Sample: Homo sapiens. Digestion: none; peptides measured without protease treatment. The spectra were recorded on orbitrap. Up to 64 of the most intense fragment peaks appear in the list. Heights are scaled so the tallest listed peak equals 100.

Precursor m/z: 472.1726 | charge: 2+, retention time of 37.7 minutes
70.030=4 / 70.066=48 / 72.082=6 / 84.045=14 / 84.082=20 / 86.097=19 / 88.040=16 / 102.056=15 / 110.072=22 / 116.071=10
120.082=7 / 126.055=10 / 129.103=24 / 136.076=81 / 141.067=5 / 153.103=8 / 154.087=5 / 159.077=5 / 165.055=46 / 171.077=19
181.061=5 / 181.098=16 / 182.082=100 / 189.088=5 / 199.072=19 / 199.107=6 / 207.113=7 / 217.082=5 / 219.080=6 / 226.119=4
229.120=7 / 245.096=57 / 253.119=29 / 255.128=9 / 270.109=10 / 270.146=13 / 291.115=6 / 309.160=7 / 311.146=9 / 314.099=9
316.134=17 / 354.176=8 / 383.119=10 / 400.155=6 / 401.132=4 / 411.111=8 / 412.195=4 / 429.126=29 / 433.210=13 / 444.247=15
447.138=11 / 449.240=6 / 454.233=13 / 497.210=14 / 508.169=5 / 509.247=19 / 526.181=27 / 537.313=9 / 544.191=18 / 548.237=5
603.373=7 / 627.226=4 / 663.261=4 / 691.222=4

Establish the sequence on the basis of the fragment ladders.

For precursor m/z 472.1726 and charge 2+: neutral mass 942.331 Da.

y series, read from the C-terminus, starting from water plus a proton (19.018):
y1 182.082: +163.064 = Y
y2 253.119: +71.037 = A
y3 400.155: +147.036 = M(+15.99)
y4 497.210: +97.055 = P
MH+ minus the last y ion: 446.13 = a stretch of undetermined residues

b ladder as read from the N-terminus, with a proton (1.007) as the base:
b2 217.082: +216.075 = a gap consistent with C + L/I, or D + T, or E + S
b4 447.138: +230.056 = a mass that would fit D + D
b5 544.191: +97.053 = P
b6 691.222: +147.031 = M(+15.99)
Gap between the last b ion and the whole peptide (MH+, less water): 234.11 = a gap consistent with A + Y, or F + S, or H + P

Partial sequence: <216.075><230.056>PM[Oxidation]AY.

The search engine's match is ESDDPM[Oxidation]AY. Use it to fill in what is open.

- ES: calculated 216.075, observed 216.075
- DD: calculated 230.054, observed 230.056
Calculated mass 942.328 Da; observed 942.331 Da.

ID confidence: confident, 99%
Fragment assignments:
ion	m/z
y1 +Y	182.082
y2 +A	253.119
y3 +M[Oxidation]	400.155
y4 +P	497.210
b2 +ES	217.082
b4 +DD	447.138
b5 +P	544.191
b6 +M[Oxidation]	691.222
y4-CH4SO	433.210
y5-CH4SO	548.237
y6-CH4SO	663.261
b2-H2O	199.072
b3-H2O	314.099
b4-H2O	429.126
b5-H2O	526.181
b6-CH4SO	627.226
a1	102.056
a2	189.088
internal-M[Oxidation]A	219.080
internal-PM[Oxidation]	245.096
internal-PM[Oxidation]A	316.134
immonium P	70.066
immonium E-H2O	84.045
immonium D	88.040
immonium Y	136.076